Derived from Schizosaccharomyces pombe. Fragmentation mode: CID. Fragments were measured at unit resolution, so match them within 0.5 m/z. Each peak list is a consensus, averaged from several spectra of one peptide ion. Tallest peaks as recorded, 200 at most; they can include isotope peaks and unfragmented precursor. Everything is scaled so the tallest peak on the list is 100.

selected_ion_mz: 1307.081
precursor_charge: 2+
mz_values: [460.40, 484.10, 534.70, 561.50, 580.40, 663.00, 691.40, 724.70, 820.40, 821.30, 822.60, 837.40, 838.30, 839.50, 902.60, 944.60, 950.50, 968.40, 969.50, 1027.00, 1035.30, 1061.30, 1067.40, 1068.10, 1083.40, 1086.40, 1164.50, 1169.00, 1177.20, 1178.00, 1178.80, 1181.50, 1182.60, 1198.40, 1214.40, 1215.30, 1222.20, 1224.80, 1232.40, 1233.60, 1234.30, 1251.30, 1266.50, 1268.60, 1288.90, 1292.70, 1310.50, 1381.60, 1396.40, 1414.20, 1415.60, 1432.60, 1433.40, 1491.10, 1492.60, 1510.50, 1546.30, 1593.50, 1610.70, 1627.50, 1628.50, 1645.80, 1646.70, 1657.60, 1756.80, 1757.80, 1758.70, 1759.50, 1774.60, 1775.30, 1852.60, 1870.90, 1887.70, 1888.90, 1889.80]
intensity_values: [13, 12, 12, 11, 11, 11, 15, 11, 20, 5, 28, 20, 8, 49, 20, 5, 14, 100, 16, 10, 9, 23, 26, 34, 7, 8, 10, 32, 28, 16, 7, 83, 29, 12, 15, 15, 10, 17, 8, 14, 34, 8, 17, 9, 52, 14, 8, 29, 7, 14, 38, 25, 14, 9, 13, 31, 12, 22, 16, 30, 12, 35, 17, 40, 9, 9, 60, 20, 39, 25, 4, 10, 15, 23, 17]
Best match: SFTINYETM[+15.9949]EAENVEDYTEAIK - near certain, 99%
Chemical formula: C113H169N25O44S | Monoisotopic mass: 2612.1476 Da | Share of listed intensity explained: 56% | Residues the ladder does not order: S1-I4, N5-Y6, D16-Y17, E19-K22
Fragment ions: {"460.40": "y4", "561.50": "y5", "691.40": "y12^2+", "837.40": "b7-18", "839.50": "y7", "944.60": "y16^2+", "968.40": "y8", "969.50": "y8 13C", "1067.40": "y9", "1083.40": "y18^2+", "1086.40": "b9-17", "1164.50": "y10-17", "1181.50": "y10", "1182.60": "y10 13C", "1214.40": "b10-18", "1232.40": "b10", "1310.50": "y11", "1381.60": "y12", "1415.60": "b12-17", "1432.60": "b12", "1433.40": "b12 13C", "1492.60": "y13-18", "1510.50": "y13", "1627.50": "b14-18", "1628.50": "b14-18 13C", "1645.80": "b14", "1646.70": "b14 13C", "1657.60": "y14", "1756.80": "b15-18", "1757.80": "b15-18 13C", "1758.70": "y15", "1759.50": "y15 13C", "1774.60": "b15", "1887.70": "y16"}